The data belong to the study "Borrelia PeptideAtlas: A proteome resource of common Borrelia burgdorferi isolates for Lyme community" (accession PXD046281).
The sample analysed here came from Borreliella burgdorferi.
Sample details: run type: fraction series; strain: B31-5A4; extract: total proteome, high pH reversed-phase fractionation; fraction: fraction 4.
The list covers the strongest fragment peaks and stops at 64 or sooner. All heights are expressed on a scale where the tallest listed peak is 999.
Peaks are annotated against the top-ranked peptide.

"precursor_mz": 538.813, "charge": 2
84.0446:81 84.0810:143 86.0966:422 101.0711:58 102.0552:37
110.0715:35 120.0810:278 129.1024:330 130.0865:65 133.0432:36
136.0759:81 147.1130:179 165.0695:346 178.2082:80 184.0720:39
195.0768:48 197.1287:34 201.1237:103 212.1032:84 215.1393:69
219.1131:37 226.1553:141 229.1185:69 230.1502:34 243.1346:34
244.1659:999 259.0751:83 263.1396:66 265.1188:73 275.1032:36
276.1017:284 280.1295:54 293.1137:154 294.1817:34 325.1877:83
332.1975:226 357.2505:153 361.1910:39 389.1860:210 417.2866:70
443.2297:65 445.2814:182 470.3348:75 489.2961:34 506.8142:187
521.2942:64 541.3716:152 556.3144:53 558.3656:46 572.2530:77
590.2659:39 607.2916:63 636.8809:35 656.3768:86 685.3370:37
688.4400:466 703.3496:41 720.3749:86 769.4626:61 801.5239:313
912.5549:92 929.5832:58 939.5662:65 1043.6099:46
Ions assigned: y1 = 147.1130 | y2 = 244.1659 | y3 = 357.2505 | y4 = 470.3348 | y5 = 541.3716 | y6 = 688.4400 | y7 = 801.5239 | y8 = 929.5832 | b2 = 276.1017 | b3 = 389.1860 | b5 = 607.2916 | b6 = 720.3749 | y1-H2O = 129.1024 | y1-NH3 = 130.0865 | y2-H2O = 226.1553 | y8-NH3 = 912.5549 | b2-CH4SO = 212.1032 | b2-NH3 = 259.0751 | b3-CH4SO = 325.1877 | b5-NH3 = 590.2659 | b6-CH4SO = 656.3768 | b6-NH3 = 703.3496 | b7-CH4SO = 769.4626 | a3 = 361.1910 | precursor-CH4SO^2 = 506.8142 | int. FA = 219.1131 | int. IFA = 332.1975 | int. IFAL = 445.2814 | imm. Q-NH3 = 84.0446 | imm. K-NH3 = 84.0810 | imm. L/I = 86.0966 | imm. Q = 101.0711 | imm. F = 120.0810
Interpretation: M[Oxidation]QIFALLPK, probability 0.99
Chemical formula: C51H85N11O12S
Monoisotopic mass: 1075.6100 Da
Order taken from the database: none